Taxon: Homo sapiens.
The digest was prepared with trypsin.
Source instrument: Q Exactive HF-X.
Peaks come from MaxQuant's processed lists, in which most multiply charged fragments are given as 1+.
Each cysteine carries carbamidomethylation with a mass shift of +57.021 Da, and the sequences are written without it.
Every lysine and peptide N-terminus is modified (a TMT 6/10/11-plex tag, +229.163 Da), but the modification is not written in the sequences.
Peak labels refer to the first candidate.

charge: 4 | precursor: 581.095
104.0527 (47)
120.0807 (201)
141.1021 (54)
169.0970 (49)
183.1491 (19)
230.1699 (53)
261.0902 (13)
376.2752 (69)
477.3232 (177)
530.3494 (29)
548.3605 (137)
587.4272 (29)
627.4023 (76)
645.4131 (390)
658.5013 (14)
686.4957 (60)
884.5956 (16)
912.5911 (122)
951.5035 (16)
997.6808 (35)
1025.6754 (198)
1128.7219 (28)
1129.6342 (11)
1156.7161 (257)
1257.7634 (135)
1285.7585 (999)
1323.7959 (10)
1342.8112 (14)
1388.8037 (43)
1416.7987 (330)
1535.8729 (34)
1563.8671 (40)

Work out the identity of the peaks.
376.28 [y1 +K]; 477.32 [y2 +T]; 548.36 [y3 +A]; 645.41 [y4 +P]; 587.43 [b1 +K]; 686.50 [b2 +V]; 912.59 [b4 +PE]; 1025.68 [b5 +L]; 1156.72 [b6 +M]; 1285.76 [b7 +E]; 1416.80 [b8 +M]; 1563.87 [b9 +F]; 530.35 [y3-H2O]; 627.40 [y4-H2O]; 658.50 [a2]; 884.60 [a4]; 997.68 [a5]; 1128.72 [a6]; 1257.76 [a7]; 1388.80 [a8]; 1535.87 [a9]; 141.10 [int(PA-CO)]; 169.10 [int(PA)]; 261.09 [int(ME)]; 104.05 [M immonium]; 120.08 [F immonium]; 230.17 [whole tag]

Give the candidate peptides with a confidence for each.
KVPELMEMFLPATK (secure)

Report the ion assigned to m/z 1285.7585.
m/z 1285.7585 is identified as b7, representing the first 7 residues (KVPELME), charge 1+.